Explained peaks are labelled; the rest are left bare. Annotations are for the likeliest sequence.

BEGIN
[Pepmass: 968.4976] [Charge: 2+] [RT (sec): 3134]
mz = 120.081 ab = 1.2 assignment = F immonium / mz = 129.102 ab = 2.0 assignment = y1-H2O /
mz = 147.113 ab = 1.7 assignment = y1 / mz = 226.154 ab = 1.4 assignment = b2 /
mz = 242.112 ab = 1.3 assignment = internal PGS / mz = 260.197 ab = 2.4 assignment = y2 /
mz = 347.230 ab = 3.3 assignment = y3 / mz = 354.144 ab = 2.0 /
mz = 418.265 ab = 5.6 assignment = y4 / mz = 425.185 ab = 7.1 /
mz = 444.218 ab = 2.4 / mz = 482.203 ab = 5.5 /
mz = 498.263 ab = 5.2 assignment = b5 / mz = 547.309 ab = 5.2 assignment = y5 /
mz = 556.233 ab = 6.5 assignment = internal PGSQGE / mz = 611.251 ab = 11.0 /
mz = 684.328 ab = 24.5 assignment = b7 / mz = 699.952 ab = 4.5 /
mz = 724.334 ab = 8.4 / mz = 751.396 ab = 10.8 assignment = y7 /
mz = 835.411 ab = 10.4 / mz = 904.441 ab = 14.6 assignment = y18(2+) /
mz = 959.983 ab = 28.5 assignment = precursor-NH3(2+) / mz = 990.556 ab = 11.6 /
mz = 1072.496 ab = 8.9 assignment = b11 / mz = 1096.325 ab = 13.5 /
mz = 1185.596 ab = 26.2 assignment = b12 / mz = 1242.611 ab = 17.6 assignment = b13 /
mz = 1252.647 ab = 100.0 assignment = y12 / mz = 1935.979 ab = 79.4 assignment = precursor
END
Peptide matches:
1) KPGSQGEPGSFLGFEASLK, 99%
Modifications: none; Chemical formula: C87H134N22O28; Theoretical neutral mass: 1934.9738 Da; Mass error: +3.5 ppm; Intensity explained: 82%; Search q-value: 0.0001; Protein: Chlorophyll a-b binding protein, chloroplastic (LhcI-4, Q75VY7); Protein's organism: Chlamydomonas reinhardtii; Observed mass: 1934.981 Da; Order taken from the database: G3-Q5, G6-E7, P8-F11

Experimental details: Derived from Chlamydomonas reinhardtii. Experimental condition: material: cells, membrane-enriched pellet; treatment: control (UV-B blocked); time: 16 h; medium: High Salt Medium. Enzyme used for proteolysis: trypsin. The peptides were measured on Q Exactive HF.